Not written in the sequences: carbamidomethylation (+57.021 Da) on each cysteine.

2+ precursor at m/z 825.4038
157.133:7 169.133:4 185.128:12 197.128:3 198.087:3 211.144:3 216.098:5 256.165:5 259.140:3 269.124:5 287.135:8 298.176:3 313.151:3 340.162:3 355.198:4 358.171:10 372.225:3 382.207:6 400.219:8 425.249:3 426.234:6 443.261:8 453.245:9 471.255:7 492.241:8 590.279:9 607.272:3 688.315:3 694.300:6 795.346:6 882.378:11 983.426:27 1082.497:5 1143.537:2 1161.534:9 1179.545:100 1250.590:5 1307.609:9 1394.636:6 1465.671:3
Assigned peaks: 492.241 [y6] | 607.272 [y7 +N[+0.9840]] | 694.300 [y8 +S] | 795.346 [y9 +T] | 882.378 [y10 +S] | 983.426 [y11 +T] | 1082.497 [y12 +V] | 1179.545 [y13 +P] | 590.279 [y13 2+] | 1250.590 [y14 +A] | 1307.609 [y15 +G] | 1394.636 [y16 +S] | 1465.671 [y17 +A] | 185.128 [b2 +AL] | 256.165 [b3 +A] | 400.219 [b5 +SG] | 471.255 [b6 +A] | 1161.534 [y13-H2O] | 382.207 [b5-H2O] | 453.245 [b6-H2O] | 157.133 [a2] | 372.225 [a5] | 443.261 [a6] | 169.133 [internal PV-CO] | 197.128 [internal PV] | 198.087 [internal ASG-H2O] | 216.098 [internal ASG] | 287.135 [internal ASGA] | 298.176 [internal PVT] | 313.151 [internal SGAP]
Candidate: ALASGAPVTSTSN[+0.9840]GSGSGK, 98%
Modifications: deamidation on N13; Formula: C66H112N20O29; Calculated mass: 1648.7904 Da; Mass error: +1.6 ppm; Share of listed intensity explained: 88%; Backbone bonds with an ion: 12 of 18; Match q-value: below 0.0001; From protein: Uncharacterized protein (SMACR_06414, A0A8S8ZIA6); Observed mass: 1648.793 Da; Order not shown by the fragments: A1-L2, G14-K19

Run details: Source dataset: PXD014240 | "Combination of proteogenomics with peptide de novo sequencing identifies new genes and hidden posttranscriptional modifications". Species sampled: Sordaria macrospora. Proteogenomics study refining the genome annotation of the model fungus Sordaria macrospora by combining database searches, six-frame translation and de novo peptide sequencing. Wild-type mycelium was grown in different media (BMM, CM, SWG) and for different times (2 to 7 days) to cover developmental and physiological states, including detection of A-to-I RNA editing events. Conditions of this sample: strain: R19027 (wild type); genotype: wild type; genome: PRJNA391581; material: mycelium; time: 7 days; medium: BMM liquid medium; method: trypsin digestion, pH 8. Proteins were proteolysed with trypsin.